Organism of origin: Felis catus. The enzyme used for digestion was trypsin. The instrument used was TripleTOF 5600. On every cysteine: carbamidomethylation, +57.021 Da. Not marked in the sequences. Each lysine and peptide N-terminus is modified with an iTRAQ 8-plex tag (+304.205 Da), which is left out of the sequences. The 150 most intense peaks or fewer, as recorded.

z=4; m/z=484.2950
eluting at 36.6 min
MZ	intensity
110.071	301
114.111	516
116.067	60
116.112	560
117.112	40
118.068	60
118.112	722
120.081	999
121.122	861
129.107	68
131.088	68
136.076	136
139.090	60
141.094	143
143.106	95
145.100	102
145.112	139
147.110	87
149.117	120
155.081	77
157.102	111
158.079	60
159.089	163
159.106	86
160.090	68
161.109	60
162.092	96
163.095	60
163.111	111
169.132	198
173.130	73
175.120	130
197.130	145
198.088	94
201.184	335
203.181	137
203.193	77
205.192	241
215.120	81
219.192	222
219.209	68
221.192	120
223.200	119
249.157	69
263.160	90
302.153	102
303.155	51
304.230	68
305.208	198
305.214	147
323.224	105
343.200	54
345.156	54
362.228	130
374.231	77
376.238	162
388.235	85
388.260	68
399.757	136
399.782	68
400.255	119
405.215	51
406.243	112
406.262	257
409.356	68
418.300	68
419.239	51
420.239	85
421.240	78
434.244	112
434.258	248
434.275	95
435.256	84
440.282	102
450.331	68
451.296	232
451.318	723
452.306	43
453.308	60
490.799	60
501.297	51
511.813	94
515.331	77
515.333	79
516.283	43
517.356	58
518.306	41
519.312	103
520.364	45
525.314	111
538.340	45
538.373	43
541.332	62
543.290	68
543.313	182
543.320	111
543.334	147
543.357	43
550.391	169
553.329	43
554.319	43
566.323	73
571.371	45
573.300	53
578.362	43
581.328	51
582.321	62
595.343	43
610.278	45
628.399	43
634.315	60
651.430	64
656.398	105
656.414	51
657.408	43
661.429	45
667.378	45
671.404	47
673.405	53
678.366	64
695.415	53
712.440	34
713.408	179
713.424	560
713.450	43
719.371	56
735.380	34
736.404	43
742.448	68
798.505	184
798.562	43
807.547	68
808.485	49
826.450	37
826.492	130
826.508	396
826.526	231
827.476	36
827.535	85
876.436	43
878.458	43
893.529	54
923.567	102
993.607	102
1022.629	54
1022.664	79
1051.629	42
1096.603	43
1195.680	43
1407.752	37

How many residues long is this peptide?
Its length is 12 residues.

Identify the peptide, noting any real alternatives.
1) THLGLPVFNTVK - 99%

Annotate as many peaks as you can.
mz,ion
110.071,imm H
114.111,tag reporter
116.112,tag reporter
117.112,tag reporter
118.112,tag reporter
121.122,tag reporter
263.160,b2-H2O^2
305.214,tag ion
374.231,y4-H2O^2
406.262,b1
451.318,y1
511.813,b7^2
515.331,a2
525.314,b2-H2O
543.320,b2
550.391,y2
628.399,a3
651.430,y3
656.398,b3
695.415,b4-H2O
713.424,b4
808.485,b5-H2O
826.508,b5
923.567,b6
993.607,y6-H2O
1022.629,b7

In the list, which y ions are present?
y1, y2 and y3.